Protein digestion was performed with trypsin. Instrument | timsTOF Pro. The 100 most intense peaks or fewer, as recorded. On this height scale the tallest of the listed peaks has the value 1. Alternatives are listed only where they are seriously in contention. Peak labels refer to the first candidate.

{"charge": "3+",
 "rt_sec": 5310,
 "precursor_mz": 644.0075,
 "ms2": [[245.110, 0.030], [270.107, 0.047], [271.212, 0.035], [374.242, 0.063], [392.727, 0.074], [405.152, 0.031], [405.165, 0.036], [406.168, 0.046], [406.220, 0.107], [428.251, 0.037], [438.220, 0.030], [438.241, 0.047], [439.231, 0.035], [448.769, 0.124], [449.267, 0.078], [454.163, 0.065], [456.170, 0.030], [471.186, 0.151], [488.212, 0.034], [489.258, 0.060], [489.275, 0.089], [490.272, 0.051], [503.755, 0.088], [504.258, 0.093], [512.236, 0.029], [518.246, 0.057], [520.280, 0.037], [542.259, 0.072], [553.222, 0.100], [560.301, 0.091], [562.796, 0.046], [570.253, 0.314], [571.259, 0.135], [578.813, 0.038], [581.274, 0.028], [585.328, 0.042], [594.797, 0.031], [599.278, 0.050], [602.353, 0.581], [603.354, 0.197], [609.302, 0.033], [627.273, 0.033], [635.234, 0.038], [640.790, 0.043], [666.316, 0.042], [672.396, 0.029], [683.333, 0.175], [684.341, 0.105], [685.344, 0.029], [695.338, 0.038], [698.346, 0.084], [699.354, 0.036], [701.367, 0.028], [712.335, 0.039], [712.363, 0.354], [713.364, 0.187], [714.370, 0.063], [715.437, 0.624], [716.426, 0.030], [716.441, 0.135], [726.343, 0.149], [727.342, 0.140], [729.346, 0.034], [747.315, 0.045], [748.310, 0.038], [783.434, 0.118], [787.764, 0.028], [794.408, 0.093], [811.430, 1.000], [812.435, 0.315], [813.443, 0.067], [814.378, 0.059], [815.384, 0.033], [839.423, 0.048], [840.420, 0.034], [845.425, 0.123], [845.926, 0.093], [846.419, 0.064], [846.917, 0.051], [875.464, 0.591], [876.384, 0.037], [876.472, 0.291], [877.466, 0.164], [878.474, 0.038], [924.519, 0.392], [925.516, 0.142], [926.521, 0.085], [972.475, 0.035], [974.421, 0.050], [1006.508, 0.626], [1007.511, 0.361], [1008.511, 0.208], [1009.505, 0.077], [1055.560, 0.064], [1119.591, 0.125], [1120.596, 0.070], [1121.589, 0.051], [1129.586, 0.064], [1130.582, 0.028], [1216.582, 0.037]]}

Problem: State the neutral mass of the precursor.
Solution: Take the m/z, subtract 1.00728, multiply what remains by 3, and you get 1929.001 Da.

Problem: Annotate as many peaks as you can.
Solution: int PGD = 270.107 | y3 = 374.242 | int IMC(cam) = 405.165 | b8(2+) = 406.220 | y7(2+) = 438.241 | int PGDSN = 471.186 | y4 = 489.275 | y8(2+) = 503.755 | y8(2+)+i = 504.258 | int IMC(cam)L = 518.246 | y9(2+) = 560.301 | int PGDSNV = 570.253 | int PGDSNV+i = 571.259 | y5-NH3 = 585.328 | y5 = 602.353 | y5+i = 603.354 | b7-NH3 = 695.338 | y12-H2O(2+) = 701.367 | b7 = 712.363 | b7+i = 713.364 | b7+2i = 714.370 | y6 = 715.437 | y6+i = 716.441 | a8 = 783.434 | b8-NH3 = 794.408 | b8 = 811.430 | b8+i = 812.435 | b8+2i = 813.443 | y7 = 875.464 | y7+i = 876.472 | b9 = 924.519 | b9+i = 925.516 | b9+2i = 926.521 | y8 = 1006.508 | y8+i = 1007.511 | y8+2i = 1008.511 | y8+3i = 1009.505 | b10 = 1055.560 | y9 = 1119.591 | y9+i = 1120.596

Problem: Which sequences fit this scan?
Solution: IKPGDSNVIMC(cam)LLDNLK
Certainty: confident

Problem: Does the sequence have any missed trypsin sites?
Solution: No missed cleavages.

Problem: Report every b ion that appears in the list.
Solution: b7, b8, b9 and b10.

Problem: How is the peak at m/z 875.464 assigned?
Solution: Ion: y7. m/z: 875.464. Corresponds to the last 7 residues (CLLDNLK), charge 1+.